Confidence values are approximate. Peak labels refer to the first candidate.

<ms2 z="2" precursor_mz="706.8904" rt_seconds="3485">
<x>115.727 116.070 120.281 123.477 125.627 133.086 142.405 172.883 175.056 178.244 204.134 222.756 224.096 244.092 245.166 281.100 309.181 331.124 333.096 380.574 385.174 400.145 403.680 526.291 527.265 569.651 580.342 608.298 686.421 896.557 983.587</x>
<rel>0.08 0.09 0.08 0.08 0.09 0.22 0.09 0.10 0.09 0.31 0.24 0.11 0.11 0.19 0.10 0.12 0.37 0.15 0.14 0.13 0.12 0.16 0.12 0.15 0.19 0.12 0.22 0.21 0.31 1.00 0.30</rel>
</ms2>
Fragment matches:
- y2 +GK, 204.134
- y7, 686.421
- y9 +PI, 896.557
- y10 +S, 983.587
- SNE internal, 331.124
- PIGQAL internal, 580.342
ID: VSNESPIGQALIGK
Confidence in the match: high
Modifications: none | Monoisotopic mass: 1411.7671 Da | Cleavages seen: 4 of 13 | Protein's organism: Streptococcus pneumoniae | Observed mass: 1411.766 Da

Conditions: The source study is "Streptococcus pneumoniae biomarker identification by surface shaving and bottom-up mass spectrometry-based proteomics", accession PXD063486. Species sampled: Streptococcus pneumoniae. The sample: strain: CCUG 17113; material: intact cells (surface-shaved peptides); medium: Columbia agar with 5% horse blood; time: 18 h (stationary phase); extract: trypsin surface shaving; method: Orbitrap Fusion Lumos, DDA. The peptides come from proteins digested with trypsin.